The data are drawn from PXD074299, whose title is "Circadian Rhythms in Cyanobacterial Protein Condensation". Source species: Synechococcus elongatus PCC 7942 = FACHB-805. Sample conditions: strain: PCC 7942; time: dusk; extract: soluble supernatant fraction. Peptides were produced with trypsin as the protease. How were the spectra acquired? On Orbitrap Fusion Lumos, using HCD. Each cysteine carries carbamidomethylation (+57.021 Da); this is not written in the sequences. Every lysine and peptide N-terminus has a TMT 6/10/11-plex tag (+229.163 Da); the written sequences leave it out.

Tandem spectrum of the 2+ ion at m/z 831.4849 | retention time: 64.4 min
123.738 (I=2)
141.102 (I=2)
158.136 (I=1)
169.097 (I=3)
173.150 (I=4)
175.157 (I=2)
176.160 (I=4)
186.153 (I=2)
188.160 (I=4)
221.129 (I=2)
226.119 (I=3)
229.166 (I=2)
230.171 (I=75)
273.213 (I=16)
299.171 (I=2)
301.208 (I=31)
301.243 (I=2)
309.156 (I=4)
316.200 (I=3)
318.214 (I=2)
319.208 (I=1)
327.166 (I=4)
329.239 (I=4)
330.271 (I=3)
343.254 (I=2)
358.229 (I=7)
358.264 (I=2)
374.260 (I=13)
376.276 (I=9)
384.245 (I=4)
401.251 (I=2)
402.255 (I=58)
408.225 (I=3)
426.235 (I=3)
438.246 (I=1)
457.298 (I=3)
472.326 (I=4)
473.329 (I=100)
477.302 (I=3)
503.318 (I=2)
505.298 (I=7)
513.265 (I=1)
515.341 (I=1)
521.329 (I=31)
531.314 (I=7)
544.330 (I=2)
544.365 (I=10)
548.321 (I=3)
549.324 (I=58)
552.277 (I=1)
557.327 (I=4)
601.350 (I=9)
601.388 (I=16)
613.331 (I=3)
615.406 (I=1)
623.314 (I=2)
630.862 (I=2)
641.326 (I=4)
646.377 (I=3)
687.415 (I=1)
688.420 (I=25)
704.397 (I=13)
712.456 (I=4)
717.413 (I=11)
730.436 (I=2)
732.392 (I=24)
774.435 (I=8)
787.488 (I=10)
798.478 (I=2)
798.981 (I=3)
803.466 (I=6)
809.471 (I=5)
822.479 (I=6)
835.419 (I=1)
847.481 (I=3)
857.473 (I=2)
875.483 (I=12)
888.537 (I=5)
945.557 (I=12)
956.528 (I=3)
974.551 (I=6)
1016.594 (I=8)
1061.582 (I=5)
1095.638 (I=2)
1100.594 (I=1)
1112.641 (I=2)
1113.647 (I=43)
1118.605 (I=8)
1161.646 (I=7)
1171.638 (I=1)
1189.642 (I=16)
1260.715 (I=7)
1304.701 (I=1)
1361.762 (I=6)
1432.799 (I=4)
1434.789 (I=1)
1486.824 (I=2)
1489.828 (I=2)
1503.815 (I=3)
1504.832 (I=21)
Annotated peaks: 376.276 -> y(1) +K | 473.329 -> y(2) +P | 544.365 -> y(3) +A | 601.388 -> y(4) +G | 688.420 -> y(5) +S | 787.488 -> y(6) +V | 888.537 -> y(7) +T | 945.557 -> y(8) +G | 1016.594 -> y(9) +A | 1113.647 -> y(10) +P | 557.327 -> y(10) 2+ | 1260.715 -> y(11) +F | 630.862 -> y(11) 2+ | 1361.762 -> y(12) +T | 301.208 -> b(1) +A | 402.255 -> b(2) +T | 549.324 -> b(3) +F | 646.377 -> b(4) +P | 717.413 -> b(5) +A | 774.435 -> b(6) +G | 875.483 -> b(7) +T | 974.551 -> b(8) +V | 1061.582 -> b(9) +S | 1118.605 -> b(10) +G | 1189.642 -> b(11) +A | 358.264 -> y(1)-H2O | 1095.638 -> y(10)-H2O | 548.321 -> y(10)-H2O 2+ | 384.245 -> b(2)-H2O | 531.314 -> b(3)-H2O | 857.473 -> b(7)-H2O | 1100.594 -> b(10)-H2O | 1171.638 -> b(11)-H2O | 273.213 -> a(1) | 374.260 -> a(2) | 521.329 -> a(3) | 847.481 -> a(7) | 1161.646 -> a(11) | 822.479 -> parent-H2O 2+ | 141.102 -> int. PA-CO | 169.097 -> int. PA | 226.119 -> int. PAG | 327.166 -> int. PAGT | 426.235 -> int. PAGTV | 513.265 -> int. PAGTVS | 230.171 -> cleaved tag
Peptide: ATFPAGTVSGAPK
Estimated confidence: 99%
Calculated monoisotopic mass: 1660.9554 Da | Mass error: -0.1 ppm | Bond coverage: 12 of 12 | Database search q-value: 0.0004 | Observed mass: 1660.955 Da